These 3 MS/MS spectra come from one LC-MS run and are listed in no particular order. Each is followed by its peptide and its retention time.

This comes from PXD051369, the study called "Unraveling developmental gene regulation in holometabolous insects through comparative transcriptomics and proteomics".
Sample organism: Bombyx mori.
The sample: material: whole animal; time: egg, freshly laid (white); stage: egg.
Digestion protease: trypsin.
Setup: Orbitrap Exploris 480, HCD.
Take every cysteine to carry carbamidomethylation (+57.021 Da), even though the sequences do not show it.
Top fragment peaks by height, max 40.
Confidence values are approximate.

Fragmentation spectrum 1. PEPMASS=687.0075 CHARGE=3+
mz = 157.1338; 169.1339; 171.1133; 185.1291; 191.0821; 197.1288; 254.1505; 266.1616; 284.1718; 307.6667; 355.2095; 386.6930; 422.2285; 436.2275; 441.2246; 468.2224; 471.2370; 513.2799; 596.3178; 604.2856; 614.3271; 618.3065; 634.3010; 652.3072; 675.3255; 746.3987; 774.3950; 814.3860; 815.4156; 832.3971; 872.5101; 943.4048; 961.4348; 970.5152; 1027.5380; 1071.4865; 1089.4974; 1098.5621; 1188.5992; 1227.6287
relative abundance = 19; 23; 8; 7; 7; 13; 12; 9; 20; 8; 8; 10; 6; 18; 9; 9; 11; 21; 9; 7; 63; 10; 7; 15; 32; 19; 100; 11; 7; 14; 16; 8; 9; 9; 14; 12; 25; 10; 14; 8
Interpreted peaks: y2 at 284.1718 | y3 at 355.2095 | y5 at 513.2799 | y6 at 614.3271 | y6++ at 307.6667 | y7 at 832.3971 | y8 at 961.4348 | y10 at 1089.4974 | b2 at 171.1133 | b4 at 471.2370 | b5 at 618.3065 | b6 at 675.3255 | b7 at 774.3950 | b8++ at 436.2275 | b9 at 970.5152 | b10 at 1027.5380 | b12 at 1227.6287 | y2-H2O at 266.1616 | y6-H2O at 596.3178 | y7-H2O at 814.3860 | y10-H2O at 1071.4865 | a7 at 746.3987 | int. VP-CO at 169.1339 | int. VP at 197.1288 | int. GVP at 254.1505 | int. HFGV at 441.2246
Assignment: VAYHFGVPVGAEW[Dioxidation]TGTAHK
Posterior probability: 0.90
tR = 70.4 min

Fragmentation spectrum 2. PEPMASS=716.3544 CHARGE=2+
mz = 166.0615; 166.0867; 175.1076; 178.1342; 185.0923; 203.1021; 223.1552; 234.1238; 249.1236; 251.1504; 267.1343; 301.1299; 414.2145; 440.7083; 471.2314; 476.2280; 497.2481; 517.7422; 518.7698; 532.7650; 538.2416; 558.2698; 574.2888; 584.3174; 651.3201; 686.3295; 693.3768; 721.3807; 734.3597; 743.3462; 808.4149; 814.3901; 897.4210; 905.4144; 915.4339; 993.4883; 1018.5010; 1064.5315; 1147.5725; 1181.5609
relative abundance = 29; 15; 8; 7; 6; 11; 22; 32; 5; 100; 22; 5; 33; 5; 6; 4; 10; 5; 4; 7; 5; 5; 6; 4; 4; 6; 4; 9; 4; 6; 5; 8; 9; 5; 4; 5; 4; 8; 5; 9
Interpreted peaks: y1 at 166.0867 | y2 at 267.1343 | y9 at 905.4144 | y10 at 1018.5010 | y11 at 1181.5609 | b2 at 251.1504 | b3 at 414.2145 | b5 at 584.3174 | b6 at 721.3807 | b7 at 808.4149 | b9 at 993.4883 | b9++ at 497.2481 | b10 at 1064.5315 | b10++ at 532.7650 | y2-H2O at 249.1236 | b11-H2O at 1147.5725 | b11-H2O++ at 574.2888 | a2 at 223.1552 | int. TT-CO at 175.1076 | int. TT-H2O at 185.0923 | int. TT at 203.1021 | int. HY at 301.1299
Assignment: LHYIGHSQGATTF
Posterior probability: 0.99
tR = 52.3 min

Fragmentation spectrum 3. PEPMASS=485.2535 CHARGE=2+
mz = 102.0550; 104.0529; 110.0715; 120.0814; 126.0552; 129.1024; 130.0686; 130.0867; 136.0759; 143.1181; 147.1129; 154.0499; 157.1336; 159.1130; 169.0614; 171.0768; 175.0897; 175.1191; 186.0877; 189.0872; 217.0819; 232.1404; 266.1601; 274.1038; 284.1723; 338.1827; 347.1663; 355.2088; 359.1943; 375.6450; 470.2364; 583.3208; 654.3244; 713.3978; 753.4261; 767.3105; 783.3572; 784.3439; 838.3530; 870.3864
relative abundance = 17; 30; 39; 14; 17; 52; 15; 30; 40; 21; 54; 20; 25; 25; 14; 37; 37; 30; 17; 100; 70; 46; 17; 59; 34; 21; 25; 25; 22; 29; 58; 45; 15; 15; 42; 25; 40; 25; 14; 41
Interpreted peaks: y1 at 147.1129 | y2 at 284.1723 | y3 at 355.2088 | y4 at 470.2364 | y5 at 583.3208 | y7 at 753.4261 | b2 at 217.0819 | b3 at 274.1038 | y1-H2O at 129.1024 | y1-NH3 at 130.0867 | y2-H2O at 266.1601 | y3-NH3 at 338.1827 | a2 at 189.0872 | imm E at 102.0550 | imm H at 110.0715
Assignment: SEGIIN[Deamidated]AHK
Posterior probability: 0.99
tR = 30.9 min